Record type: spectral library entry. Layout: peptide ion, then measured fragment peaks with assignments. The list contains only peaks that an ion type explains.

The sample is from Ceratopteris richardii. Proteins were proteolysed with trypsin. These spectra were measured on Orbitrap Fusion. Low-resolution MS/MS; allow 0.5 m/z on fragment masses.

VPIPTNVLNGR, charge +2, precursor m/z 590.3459
984.66 / 4.6 = y9 M+1
983.53 / 7.9 = y9
871.49 / 39.5 = y8 M+1
870.50 / 100.0 = y8
773.44 / 3.0 = y7
721.52 / 3.2 = b7
672.44 / 4.4 = y6
581.46 / 22.5 = precursor-H2O++
558.24 / 2.6 = y5
540.99 / 20.4 = y10++
492.46 / 21.6 = y9++
459.39 / 5.8 = y4
435.83 / 27.6 = y8++
346.29 / 2.5 = y3
310.26 / 10.2 = b3
197.14 / 4.9 = b2
P(correct): 0.99

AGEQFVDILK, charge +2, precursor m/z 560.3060
974.46 / 15.6 = b9 M+1
973.46 / 33.4 = b9
863.50 / 25.3 = y7 M+1
862.50 / 52.5 = y7
861.33 / 9.3 = b8 M+1
860.39 / 17.9 = b8
846.49 / 5.6 = y7-NH3 M+1
845.48 / 10.4 = y7-NH3
747.36 / 11.0 = b7
735.45 / 33.7 = y6 M+1
734.43 / 100.0 = y6
633.30 / 13.4 = b6 M+1
632.30 / 28.6 = b6
615.20 / 8.0 = b6-NH3
588.37 / 14.2 = y5 M+1
587.35 / 58.5 = y5
551.10 / 65.7 = precursor-H2O++
534.10 / 5.5 = b5 M+1
533.25 / 29.4 = b5
525.02 / 22.0 = y9++
516.17 / 15.8 = b5-NH3
496.39 / 39.5 = y8++
489.27 / 13.3 = y4 M+1
488.32 / 72.3 = y4
431.89 / 15.5 = y7++
387.23 / 7.6 = b4 M+1
386.17 / 24.8 = b4
373.31 / 17.2 = y3
368.21 / 6.5 = b4-H2O
260.17 / 10.5 = y2
258.11 / 17.8 = b3
240.18 / 9.7 = b3-H2O
P(correct): 0.99

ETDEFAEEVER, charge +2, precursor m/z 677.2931
1123.57 / 9.2 = y9
1032.46 / 8.6 = b9-H2O
880.39 / 13.9 = y7 M+1
879.54 / 40.4 = y7
823.43 / 9.1 = b7 M+1
822.26 / 15.2 = b7
733.37 / 9.9 = y6 M+1
732.31 / 77.6 = y6
693.30 / 13.6 = b6
668.10 / 70.0 = precursor-H2O++
662.29 / 32.1 = y5 M+1
661.30 / 100.0 = y5
622.28 / 20.8 = b5
605.23 / 17.3 = b5-H2O M+1
604.22 / 38.8 = b5-H2O
532.23 / 48.0 = y4
457.08 / 30.0 = b4-H2O
403.34 / 27.6 = y3
304.23 / 9.5 = y2
P(correct): 0.99